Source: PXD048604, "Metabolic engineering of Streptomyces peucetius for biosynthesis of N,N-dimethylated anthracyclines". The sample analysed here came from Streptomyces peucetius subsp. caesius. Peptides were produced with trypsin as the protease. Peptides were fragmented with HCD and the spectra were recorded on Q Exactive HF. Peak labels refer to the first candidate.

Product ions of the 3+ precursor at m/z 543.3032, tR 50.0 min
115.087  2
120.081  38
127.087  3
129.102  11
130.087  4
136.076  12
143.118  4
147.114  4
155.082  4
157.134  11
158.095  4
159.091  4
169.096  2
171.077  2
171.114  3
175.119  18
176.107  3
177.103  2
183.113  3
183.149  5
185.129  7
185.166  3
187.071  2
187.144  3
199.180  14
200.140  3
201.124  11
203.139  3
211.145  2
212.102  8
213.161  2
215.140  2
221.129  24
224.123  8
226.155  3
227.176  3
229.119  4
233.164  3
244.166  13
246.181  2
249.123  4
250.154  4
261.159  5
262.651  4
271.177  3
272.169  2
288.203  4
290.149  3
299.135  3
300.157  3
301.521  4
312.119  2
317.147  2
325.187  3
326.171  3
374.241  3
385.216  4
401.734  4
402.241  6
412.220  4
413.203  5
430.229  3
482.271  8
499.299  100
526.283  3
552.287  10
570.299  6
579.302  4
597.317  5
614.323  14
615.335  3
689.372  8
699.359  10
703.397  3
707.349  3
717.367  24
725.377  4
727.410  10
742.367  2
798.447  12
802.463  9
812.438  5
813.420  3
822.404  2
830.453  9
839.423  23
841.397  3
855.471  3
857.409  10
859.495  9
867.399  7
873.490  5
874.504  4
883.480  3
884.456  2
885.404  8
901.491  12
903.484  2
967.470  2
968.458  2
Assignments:
| m/z | ion |
|---|---|
| 175.119 | y1 +R |
| 288.203 | y2 +I |
| 499.299 | y4 +PN |
| 250.154 | y4^2 |
| 614.323 | y5 +D |
| 727.410 | y6 +L |
| 798.447 | y7 +A |
| 570.299 | b6 |
| 717.367 | b7 +F |
| 830.453 | b8 +I |
| 901.491 | b9 +A |
| 158.095 | y1-NH3 |
| 271.177 | y2-NH3 |
| 385.216 | y3-NH3 |
| 482.271 | y4-NH3 |
| 552.287 | b6-H2O |
| 699.359 | b7-H2O |
| 812.438 | b8-H2O |
| 813.420 | b8-NH3 |
| 883.480 | b9-H2O |
| 884.456 | b9-NH3 |
| 689.372 | a7 |
| 802.463 | a8 |
| 873.490 | a9 |
| 157.134 | internal IA-CO |
| 185.129 | internal IA |
| 201.124 | internal LD-CO |
| 212.102 | internal PN |
| 229.119 | internal LD |
| 233.164 | internal FI-CO |
| 261.159 | internal FI |
| 300.157 | internal ALD |
| 325.187 | internal PNI |
| 326.171 | internal LDP |
| 120.081 | F immonium |
Candidate peptides: {"EAGRGVFIALDPNIR": "99%"}
Formula: C72H118N22O21; Monoisotopic mass: 1626.8842 Da; Precursor mass error: +2.2 ppm; Matched intensity: 55%; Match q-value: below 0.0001; Observed mass: 1626.888 Da; Residues whose order the peaks leave open: E1-V6, P12-N13